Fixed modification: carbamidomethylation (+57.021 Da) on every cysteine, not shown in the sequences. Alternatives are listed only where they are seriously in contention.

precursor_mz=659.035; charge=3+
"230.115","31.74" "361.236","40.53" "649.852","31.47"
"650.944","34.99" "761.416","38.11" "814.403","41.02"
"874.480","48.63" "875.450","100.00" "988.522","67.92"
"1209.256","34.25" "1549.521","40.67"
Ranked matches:
  KVFVQGNTILNGDEVTLK (tentative, 60%)
  another sequence or form (tentative, 40%)
Measured neutral mass: 1974.083 Da
Peak assignments: 761.416 [y7] | 875.450 [y8] | 988.522 [y9] | 874.480 [b8] | 649.852 [y12-18(2+)]

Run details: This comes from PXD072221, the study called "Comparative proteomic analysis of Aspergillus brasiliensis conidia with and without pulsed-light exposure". Taxonomy: Aspergillus brasiliensis CBS 101740. Conditions of this sample: strain: CBS 101740; material: conidia; treatment: pulsed light; dose: 1.24 J/cm2. The proteins had been digested by trypsin. Recorded on Q Exactive HF.